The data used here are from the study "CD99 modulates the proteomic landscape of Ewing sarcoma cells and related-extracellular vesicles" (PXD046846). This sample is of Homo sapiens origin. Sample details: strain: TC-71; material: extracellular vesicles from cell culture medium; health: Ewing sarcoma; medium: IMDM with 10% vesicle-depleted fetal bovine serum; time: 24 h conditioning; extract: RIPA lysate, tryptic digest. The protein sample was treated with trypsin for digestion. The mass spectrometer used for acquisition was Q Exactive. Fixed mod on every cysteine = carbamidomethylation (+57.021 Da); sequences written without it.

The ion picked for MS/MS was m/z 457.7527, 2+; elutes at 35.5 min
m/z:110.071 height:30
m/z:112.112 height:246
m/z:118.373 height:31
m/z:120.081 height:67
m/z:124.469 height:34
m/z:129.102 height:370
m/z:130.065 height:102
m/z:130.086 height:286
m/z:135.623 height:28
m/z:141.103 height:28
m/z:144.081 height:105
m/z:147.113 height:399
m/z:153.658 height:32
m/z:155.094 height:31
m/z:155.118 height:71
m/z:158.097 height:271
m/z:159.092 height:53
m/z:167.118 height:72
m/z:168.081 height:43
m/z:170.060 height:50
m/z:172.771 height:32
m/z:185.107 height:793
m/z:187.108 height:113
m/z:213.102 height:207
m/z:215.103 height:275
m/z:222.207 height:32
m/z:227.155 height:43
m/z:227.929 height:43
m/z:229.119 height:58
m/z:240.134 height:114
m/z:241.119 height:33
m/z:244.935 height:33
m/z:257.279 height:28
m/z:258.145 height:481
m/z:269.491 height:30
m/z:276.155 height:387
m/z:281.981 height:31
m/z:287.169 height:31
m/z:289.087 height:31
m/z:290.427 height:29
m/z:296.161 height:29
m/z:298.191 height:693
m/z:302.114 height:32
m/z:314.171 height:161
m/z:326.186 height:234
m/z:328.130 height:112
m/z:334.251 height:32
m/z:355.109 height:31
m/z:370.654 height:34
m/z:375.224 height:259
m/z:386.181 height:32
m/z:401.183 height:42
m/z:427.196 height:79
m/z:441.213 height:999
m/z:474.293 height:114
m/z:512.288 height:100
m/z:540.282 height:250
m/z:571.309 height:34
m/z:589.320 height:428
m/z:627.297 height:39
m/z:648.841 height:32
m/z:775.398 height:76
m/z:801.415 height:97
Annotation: 147.113 y1, 276.155 y2, 375.224 y3, 474.293 y4, 589.320 y5, 775.398 y6, 326.186 b2, 441.213 b3, 540.282 b4, 129.102 y1-H2O, 130.086 y1-NH3, 258.145 y2-H2O, 571.309 y5-H2O, 112.112 a1, 298.191 a2, 512.288 a4, 187.108 int DV-CO, 215.103 int DV, 229.119 int VE, 302.114 int WD, 314.171 int DVV, 401.183 int WDV, 159.092 immonium W
First choice: [+26.0157]-IWDVVEK (90%)
Modifications: an acetaldehyde adduct on the N-terminus
Precursor mass error: -0.1 ppm
Explained intensity: 67%